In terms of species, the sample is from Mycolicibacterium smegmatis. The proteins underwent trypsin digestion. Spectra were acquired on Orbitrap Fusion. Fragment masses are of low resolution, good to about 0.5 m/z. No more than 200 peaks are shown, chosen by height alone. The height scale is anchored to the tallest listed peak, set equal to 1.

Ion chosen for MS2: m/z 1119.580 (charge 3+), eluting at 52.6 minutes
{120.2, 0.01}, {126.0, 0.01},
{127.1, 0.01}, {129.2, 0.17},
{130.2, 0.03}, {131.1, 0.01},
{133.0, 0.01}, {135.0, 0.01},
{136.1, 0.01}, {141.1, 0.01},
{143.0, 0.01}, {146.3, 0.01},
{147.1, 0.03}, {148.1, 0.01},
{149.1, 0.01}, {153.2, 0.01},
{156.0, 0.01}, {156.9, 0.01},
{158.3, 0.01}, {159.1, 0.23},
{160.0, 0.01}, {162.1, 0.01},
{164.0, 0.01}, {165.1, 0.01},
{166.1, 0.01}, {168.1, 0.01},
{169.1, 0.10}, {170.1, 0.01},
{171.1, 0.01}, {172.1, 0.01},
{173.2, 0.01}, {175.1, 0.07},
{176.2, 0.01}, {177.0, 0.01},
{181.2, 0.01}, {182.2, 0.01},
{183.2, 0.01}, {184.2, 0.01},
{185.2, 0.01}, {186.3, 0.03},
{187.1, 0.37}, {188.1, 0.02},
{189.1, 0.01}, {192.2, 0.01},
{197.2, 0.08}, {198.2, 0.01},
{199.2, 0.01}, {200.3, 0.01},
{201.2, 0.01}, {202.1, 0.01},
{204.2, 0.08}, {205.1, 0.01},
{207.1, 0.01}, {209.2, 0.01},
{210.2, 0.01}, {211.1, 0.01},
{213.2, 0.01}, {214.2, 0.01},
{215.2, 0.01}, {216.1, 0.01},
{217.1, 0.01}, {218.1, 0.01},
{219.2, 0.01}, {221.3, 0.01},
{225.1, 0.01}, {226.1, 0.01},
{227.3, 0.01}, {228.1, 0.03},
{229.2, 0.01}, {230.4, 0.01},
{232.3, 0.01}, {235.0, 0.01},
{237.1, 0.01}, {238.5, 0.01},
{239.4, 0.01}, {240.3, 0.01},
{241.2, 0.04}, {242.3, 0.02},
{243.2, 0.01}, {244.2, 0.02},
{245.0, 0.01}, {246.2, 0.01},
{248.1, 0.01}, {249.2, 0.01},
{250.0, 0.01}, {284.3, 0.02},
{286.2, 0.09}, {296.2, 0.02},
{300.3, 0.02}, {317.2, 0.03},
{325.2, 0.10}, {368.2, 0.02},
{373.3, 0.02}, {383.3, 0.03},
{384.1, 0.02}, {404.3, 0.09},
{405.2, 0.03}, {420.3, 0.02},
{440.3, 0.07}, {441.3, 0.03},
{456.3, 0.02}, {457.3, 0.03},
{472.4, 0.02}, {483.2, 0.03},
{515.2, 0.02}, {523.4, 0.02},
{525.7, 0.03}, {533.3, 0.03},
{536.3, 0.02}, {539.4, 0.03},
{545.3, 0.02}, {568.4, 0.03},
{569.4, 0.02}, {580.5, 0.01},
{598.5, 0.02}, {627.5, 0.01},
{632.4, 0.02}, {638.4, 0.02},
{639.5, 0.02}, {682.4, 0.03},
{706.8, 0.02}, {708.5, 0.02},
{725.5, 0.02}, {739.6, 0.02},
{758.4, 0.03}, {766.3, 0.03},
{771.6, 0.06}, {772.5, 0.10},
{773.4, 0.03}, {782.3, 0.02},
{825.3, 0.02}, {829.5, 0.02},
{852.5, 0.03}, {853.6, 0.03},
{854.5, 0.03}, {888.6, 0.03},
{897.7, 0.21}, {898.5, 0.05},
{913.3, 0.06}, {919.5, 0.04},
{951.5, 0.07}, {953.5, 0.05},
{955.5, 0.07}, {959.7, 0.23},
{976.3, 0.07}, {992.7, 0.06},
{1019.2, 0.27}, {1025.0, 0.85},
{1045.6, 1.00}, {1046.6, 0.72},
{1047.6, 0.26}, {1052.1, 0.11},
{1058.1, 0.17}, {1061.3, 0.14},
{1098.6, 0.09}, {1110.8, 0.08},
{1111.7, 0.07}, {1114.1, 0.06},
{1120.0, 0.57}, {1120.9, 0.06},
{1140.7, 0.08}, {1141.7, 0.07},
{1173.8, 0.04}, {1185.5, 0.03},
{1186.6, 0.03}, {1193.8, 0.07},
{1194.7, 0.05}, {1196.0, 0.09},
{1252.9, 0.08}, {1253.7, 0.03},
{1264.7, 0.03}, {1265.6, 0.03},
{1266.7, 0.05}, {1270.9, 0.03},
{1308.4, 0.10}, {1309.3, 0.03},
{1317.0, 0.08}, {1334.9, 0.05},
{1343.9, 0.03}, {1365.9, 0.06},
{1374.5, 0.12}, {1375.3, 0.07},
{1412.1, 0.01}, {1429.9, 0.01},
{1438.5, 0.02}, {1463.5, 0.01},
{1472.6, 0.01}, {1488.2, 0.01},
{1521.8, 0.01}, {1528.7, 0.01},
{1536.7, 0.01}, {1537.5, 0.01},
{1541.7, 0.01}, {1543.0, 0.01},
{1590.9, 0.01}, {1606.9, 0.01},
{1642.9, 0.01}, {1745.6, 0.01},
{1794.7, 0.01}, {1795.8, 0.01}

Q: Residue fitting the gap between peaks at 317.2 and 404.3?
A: Gap of 87.1 observed, consistent with residue mass 87.0 for serine (S).

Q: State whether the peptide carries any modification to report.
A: None to report.

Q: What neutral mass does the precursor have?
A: 3355.718 Da. Working: subtract the proton mass 1.00728 from the m/z, then multiply by 3.

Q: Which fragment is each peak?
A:
mz,ion
204.2,y2
317.2,y3
404.3,y4
533.3,y5
638.4,y12++
771.6,y14++
897.7,y16++
1061.3,y19++
1110.8,y20++
1196.0,y22++
1252.9,y23++
1374.5,y25++
1025.0,y28+++
187.1,b2
286.2,b3
383.3,b4
725.5,b7
129.2,y1-H2O
772.5,y21-H2O+++
169.1,b2-H2O
708.5,b7-NH3
159.1,a2 or y3++
1052.1,y19-H2O++ or b29+++
405.2,y4 M+1

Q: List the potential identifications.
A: SVVPVKDQNGLVVLDHDEHMRPGTTVESLGK
How sure: 99%
Could also be: none found